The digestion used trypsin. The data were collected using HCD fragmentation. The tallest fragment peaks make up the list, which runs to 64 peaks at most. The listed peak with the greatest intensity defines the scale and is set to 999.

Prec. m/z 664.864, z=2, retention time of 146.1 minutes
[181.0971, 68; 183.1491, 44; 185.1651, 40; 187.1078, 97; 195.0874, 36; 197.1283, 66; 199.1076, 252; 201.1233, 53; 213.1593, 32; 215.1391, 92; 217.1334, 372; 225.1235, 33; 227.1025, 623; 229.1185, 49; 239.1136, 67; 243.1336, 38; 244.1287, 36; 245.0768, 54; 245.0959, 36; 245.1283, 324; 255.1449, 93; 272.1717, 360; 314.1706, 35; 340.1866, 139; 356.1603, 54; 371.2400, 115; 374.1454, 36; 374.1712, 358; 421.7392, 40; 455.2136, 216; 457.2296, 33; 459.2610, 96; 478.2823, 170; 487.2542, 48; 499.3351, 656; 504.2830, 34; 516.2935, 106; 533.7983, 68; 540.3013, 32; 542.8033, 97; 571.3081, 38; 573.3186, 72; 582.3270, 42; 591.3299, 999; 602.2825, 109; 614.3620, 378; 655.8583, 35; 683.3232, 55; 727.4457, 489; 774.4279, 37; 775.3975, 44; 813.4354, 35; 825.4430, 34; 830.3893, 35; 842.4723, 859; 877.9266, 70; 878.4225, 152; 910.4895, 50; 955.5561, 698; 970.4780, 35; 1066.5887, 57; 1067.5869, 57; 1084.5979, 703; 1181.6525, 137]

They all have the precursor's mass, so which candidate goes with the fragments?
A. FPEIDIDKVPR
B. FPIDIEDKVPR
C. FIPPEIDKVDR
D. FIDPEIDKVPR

Final answer: A, FPEIDIDKVPR.

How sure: 0.99
Matched peaks: int VP (197.13); int PE-CO (199.11); int ID-CO (201.12); int EI-CO (215.14); a2 (217.13); int EI-H2O (225.12); int PE (227.10); int ID (229.12); int EI (243.13); int DK (244.13); b2 (245.13); y2-NH3 (255.14); y2 (272.17); int PEI (340.19); b3-H2O (356.16); y3 (371.24); b3 (374.17); y7++ (421.74); int PEID (455.21); int IDID (457.23); a4 (459.26); y8++ (478.28); b4 (487.25); y4 (499.34); y9-H2O++ (533.80); y9++ (542.80); y10-H2O++ (582.33); y10++ (591.33); b5 (602.28); y5 (614.36); parent-H2O++ (655.86); int PEIDID (683.32); y6 (727.45); y7-NH3 (825.44); b7 (830.39); y7 (842.47); y8 (955.56); y9-H2O (1066.59); y9-H2O isotope (1067.59); y9 (1084.60); y10 (1181.65)